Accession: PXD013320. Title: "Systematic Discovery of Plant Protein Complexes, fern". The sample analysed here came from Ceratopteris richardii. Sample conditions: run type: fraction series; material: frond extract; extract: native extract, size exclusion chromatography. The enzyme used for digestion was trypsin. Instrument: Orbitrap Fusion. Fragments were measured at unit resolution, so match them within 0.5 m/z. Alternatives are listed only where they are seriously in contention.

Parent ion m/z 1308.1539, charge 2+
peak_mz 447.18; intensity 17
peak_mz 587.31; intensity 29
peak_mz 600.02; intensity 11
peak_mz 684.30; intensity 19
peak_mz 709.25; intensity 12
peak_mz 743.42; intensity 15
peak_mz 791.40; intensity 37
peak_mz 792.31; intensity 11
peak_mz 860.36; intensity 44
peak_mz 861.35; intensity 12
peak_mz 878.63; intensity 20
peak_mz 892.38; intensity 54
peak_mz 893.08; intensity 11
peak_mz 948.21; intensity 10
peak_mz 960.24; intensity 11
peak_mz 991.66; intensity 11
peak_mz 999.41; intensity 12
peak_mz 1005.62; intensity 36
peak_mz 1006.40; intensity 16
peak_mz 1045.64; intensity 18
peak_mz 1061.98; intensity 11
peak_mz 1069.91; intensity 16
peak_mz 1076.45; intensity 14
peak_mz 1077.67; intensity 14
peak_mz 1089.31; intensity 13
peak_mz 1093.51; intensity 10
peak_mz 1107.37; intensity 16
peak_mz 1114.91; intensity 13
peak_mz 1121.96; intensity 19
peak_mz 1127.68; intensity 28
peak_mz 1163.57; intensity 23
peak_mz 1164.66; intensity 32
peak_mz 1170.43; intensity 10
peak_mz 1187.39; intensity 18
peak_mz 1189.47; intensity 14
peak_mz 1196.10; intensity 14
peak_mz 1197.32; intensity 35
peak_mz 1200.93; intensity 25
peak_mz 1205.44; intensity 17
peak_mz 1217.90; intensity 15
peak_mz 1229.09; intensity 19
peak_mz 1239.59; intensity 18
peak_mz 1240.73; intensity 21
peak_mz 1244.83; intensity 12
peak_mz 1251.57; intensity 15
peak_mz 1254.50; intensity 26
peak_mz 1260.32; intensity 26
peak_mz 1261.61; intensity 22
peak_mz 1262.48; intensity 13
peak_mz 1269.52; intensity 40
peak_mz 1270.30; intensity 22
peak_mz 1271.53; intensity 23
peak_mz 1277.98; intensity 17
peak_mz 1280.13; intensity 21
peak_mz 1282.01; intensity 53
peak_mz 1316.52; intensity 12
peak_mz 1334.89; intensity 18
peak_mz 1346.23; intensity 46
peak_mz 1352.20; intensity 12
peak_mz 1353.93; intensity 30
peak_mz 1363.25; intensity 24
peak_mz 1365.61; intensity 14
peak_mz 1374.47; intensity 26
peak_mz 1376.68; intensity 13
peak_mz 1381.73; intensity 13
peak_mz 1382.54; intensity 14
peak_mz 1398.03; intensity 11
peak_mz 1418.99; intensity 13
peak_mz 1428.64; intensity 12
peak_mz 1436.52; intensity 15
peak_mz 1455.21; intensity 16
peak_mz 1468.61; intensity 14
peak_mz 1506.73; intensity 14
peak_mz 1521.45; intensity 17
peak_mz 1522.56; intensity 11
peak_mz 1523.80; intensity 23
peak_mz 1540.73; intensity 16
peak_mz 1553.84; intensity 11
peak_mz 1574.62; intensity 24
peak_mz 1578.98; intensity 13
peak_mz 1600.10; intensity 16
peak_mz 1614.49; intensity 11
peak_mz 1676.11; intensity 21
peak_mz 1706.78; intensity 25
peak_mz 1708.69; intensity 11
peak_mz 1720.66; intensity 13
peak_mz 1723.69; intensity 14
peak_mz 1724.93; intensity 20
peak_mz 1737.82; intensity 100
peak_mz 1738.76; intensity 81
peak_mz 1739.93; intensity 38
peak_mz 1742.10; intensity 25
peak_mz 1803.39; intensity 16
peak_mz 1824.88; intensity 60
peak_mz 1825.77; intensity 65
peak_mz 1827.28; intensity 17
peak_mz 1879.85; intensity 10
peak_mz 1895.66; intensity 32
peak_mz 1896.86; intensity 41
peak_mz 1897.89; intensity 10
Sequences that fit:
1) ESQVYLASPYTAAASALTGFVTDPR	90%
PTMs: none | Elemental formula: C117H179N29O39 | Calculated monoisotopic mass: 2614.2915 Da | Bonds covered: 9 of 24 | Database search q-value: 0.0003 | Organism: Ceratopteris richardii | Measured neutral mass: 2614.293 Da
Annotation: 587.31 y5+, 892.38 y8+, 1005.62 y9+, 1076.45 y10+, 1163.57 y11+, 1376.68 y14+, 1737.82 y17+, 1824.88 y18+, 1239.59 b11+, 1381.73 b13+, 860.36 b8-H2O+, 1706.78 b17-NH3+, 791.40 y7+ or b7+, 1382.54 b13+ isotope, 1738.76 y17+ isotope, 1825.77 y18+ isotope